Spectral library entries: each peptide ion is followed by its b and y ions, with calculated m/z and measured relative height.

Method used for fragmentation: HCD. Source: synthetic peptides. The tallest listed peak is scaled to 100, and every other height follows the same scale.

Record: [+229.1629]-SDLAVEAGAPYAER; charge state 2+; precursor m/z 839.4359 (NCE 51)
(175.119, 34) y1
(304.162, 4) y2
(317.202, 15) b1
(375.199, 3) y3
(432.229, 100) b2
(545.313, 30) b3
(616.350, 40) b4
(635.315, 2) y5
(715.419, 12) b5
(834.410, 1) y8
(844.461, 7) b6
(915.498, 2) b7
(972.520, 1) b8

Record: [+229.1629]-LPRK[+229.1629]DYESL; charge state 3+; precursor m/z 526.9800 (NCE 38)
(132.102, 60) y1
(219.134, 80) y2
(343.254, 100) b1
(534.850, 40) b5²⁺
(618.843, 80) y8²⁺

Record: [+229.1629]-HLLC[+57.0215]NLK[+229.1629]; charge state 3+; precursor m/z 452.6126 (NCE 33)
(184.118, 5) b1²⁺
(240.660, 15) b2²⁺
(245.184, 1) y2²⁺
(297.202, 14) b3²⁺
(367.229, 85) b1
(376.276, 100) y1
(377.218, 19) b4²⁺
(382.220, 4) y4²⁺
(434.239, 11) b5²⁺
(480.313, 100) b2
(489.360, 37) y2
(490.781, 2) b6²⁺
(593.397, 48) b3
(603.403, 37) y3
(753.428, 6) b4
(763.433, 21) y4
(867.471, 8) b5
(876.517, 1) y5

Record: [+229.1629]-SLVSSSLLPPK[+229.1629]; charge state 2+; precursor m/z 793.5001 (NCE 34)
(317.202, 11) b1
(376.276, 36) y1
(430.286, 18) b2
(473.328, 15) y2
(529.355, 19) b3
(570.381, 100) y3
(616.387, 7) b4
(683.465, 10) y4
(703.419, 6) b5
(790.451, 20) b6
(796.549, 1) y5
(883.581, 2) y6
(903.535, 25) b7
(970.613, 2) y7
(1016.619, 30) b8
(1057.646, 4) y8
(1156.714, 1) y9

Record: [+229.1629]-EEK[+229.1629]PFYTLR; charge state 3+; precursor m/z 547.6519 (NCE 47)
(175.119, 100) y1
(288.203, 11) y2
(359.213, 34) b1
(389.251, 8) y3
(423.260, 61) b3²⁺
(471.787, 8) b4²⁺
(488.255, 30) b2
(545.321, 41) b5²⁺
(552.314, 8) y4
(577.350, 4) y7²⁺
(626.853, 10) b6²⁺
(641.871, 4) y8²⁺
(677.376, 2) b7²⁺
(699.382, 5) y5
(733.918, 2) b8²⁺
(796.435, 19) y6
(845.513, 2) b3

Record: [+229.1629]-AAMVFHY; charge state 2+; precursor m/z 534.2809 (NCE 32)
(182.081, 2) y1
(301.207, 3) b1
(319.140, 31) y2
(372.244, 9) b2
(443.744, 11) b6²⁺
(466.208, 5) y3
(503.285, 36) b3
(602.353, 88) b4
(749.422, 100) b5

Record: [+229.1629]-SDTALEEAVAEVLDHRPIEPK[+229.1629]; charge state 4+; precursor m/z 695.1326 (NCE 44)
(317.202, 4) b1
(376.276, 8) y1
(432.229, 20) b2
(473.328, 48) y2
(484.808, 4) y6²⁺
(533.277, 28) b3
(553.338, 69) y7²⁺
(602.371, 7) y3
(604.314, 100) b4
(610.851, 4) y8²⁺
(667.393, 6) y9²⁺
(715.455, 1) y4
(716.927, 7) y10²⁺
(717.398, 66) b5
(781.449, 7) y11²⁺
(812.508, 29) y5
(816.967, 12) y12²⁺
(846.441, 48) b6
(866.501, 3) y13²⁺
(902.020, 2) y14²⁺
(968.609, 1) y6
(975.483, 26) b7
(1046.520, 16) b8
(1105.668, 4) y7
(1145.589, 1) b9
(1220.695, 1) y8

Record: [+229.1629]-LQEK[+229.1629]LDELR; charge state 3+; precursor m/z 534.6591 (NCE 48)
(175.119, 100) y1
(288.203, 44) y2
(343.254, 29) b1
(417.246, 48) y3
(471.313, 18) b2
(479.310, 14) b4²⁺
(501.811, 2) y6²⁺
(532.273, 6) y4
(535.852, 3) b5²⁺
(593.366, 22) b6²⁺
(600.355, 12) b3
(630.361, 1) y8²⁺
(645.357, 5) y5
(657.887, 2) b7²⁺

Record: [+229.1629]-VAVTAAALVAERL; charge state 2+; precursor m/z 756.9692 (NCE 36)
(288.203, 14) y2
(329.239, 39) b1
(400.276, 34) b2
(417.246, 1) y3
(488.283, 3) y4
(499.344, 20) b3
(587.351, 3) y5
(600.392, 9) b4
(671.429, 9) b5
(691.422, 8) b12²⁺
(700.435, 100) y6
(742.466, 11) b6
(771.472, 5) y7
(813.503, 21) b7
(842.509, 7) y8
(913.547, 7) y9
(926.587, 11) b8
(1014.594, 17) y10
(1025.656, 5) b9
(1096.693, 2) b10
(1113.663, 11) y11
(1184.700, 27) y12
(1225.735, 2) b11

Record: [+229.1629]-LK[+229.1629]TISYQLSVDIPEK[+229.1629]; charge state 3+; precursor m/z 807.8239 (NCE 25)
(301.689, 10) y3²⁺
(376.276, 5) y1
(457.826, 2) b4²⁺
(505.318, 2) y2
(582.873, 5) b6²⁺
(602.371, 100) y3
(646.903, 27) b7²⁺
(703.445, 35) b8²⁺
(715.455, 15) y4
(746.961, 27) b9²⁺
(796.495, 20) b10²⁺
(830.482, 30) y5
(854.008, 90) b11²⁺
(910.550, 90) b12²⁺
(929.551, 10) y6
(1016.583, 18) y7
(1129.667, 8) y8

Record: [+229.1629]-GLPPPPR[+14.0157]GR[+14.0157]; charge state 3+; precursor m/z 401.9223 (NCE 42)
(189.135, 9) y1
(246.156, 4) y2
(287.192, 22) b1
(305.693, 3) y5²⁺
(354.219, 9) y6²⁺
(400.276, 100) b2
(402.746, 5) y7²⁺
(513.326, 1) y4
(610.378, 3) y5
(707.431, 2) y6
(804.484, 1) y7

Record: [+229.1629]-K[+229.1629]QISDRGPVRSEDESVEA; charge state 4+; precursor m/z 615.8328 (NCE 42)
(219.098, 3) y2
(294.218, 9) b1²⁺
(358.247, 11) b2²⁺
(396.248, 11) b6³⁺
(414.789, 7) b3²⁺
(458.305, 3) b4²⁺
(480.629, 4) b9³⁺
(515.818, 39) b5²⁺
(532.663, 6) b10³⁺
(587.428, 4) b1
(593.869, 7) b6²⁺
(604.688, 11) b12³⁺
(643.030, 100) b13³⁺
(686.044, 39) b14³⁺
(715.055, 37) b15³⁺
(715.847, 4) y13²⁺
(720.440, 4) b9²⁺
(748.078, 3) b16³⁺
(791.092, 3) b17³⁺
(964.042, 4) b13²⁺
(1030.630, 12) b5

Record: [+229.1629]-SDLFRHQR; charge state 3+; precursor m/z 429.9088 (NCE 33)
(175.119, 28) y1
(220.622, 7) y3²⁺
(298.672, 2) y4²⁺
(303.178, 8) y2
(317.202, 6) b1
(372.207, 3) y5²⁺
(424.745, 20) b5²⁺
(428.749, 100) y6²⁺
(432.229, 77) b2
(440.236, 25) y3
(486.262, 3) y7²⁺
(493.274, 12) b6²⁺
(545.313, 19) b3
(557.304, 16) b7²⁺
(692.382, 5) b4
(848.483, 1) b5

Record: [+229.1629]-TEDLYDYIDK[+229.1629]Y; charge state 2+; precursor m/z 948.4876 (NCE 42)
(331.218, 12) b1
(460.260, 17) b2
(539.339, 37) y2
(575.287, 100) b3
(654.366, 9) y3
(688.371, 19) b4
(767.450, 7) y4
(851.435, 8) b5
(930.513, 10) y5
(966.462, 58) b6
(1045.540, 4) y6
(1129.525, 9) b7
(1357.636, 8) b9